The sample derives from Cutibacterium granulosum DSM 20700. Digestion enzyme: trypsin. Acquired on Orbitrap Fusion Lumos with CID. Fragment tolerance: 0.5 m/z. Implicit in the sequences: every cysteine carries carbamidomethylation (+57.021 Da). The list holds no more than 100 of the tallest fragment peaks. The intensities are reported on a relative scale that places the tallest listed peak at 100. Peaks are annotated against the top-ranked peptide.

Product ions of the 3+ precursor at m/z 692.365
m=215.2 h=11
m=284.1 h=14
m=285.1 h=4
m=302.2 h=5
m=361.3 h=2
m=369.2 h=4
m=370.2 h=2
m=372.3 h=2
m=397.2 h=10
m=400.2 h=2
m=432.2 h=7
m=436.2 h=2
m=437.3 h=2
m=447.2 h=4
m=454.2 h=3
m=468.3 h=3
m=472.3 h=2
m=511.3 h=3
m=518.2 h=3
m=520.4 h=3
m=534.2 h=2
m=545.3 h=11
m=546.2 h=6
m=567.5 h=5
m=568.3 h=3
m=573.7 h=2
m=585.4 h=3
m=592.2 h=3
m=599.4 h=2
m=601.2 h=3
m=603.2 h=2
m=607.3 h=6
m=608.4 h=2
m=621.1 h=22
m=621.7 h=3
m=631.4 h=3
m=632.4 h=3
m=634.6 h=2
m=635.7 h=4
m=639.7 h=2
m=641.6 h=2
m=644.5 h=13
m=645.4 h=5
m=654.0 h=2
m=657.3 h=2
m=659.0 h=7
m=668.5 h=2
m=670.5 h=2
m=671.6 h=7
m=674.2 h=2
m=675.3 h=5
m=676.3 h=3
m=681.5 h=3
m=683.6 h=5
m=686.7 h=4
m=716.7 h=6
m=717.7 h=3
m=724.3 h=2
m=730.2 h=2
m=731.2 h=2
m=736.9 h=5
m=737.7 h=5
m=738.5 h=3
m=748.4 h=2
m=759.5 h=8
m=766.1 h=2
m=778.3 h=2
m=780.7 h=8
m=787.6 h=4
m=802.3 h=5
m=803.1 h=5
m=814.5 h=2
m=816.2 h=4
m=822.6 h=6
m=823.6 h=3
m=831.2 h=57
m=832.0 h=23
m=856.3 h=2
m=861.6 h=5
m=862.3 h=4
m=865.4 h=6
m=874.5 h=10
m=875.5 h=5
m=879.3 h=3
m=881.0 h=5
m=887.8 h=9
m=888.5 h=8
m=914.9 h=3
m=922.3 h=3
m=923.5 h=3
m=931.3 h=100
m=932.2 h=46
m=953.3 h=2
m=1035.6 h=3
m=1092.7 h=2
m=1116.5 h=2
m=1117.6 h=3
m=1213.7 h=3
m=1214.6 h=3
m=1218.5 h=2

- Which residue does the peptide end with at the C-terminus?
  Arginine (R).

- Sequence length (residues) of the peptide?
  18 amino acid residues.

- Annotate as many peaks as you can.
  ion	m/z
b2	215.2
b3-H2O	284.1
b3	302.2
y2	361.3
b4-H2O	397.2
y3	432.2
b5	472.3
y4	545.3
y10++	607.3
y16+++	621.1
y5	644.5
y5 iso1	645.4
y12++	736.9
y6	759.5
y14++	831.2
y7	874.5
y7 iso1	875.5
y15++	887.8
y16++	931.3
y10	1213.7
y10 iso1	1214.6

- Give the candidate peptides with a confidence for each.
  TISIGMMKPNKDDVIAWR - 99%

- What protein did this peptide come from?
  Iron-sulfur cluster carrier protein (L860_08140, A0A9X5LSM9), residues 187 to 204; the same sequence is also encoded elsewhere (other genes: 1).

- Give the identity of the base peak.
  m/z: 931.3 | Ion: y16++ | Description: the last 16 residues (SIGMMKPNKDDVIAWR), charge 2+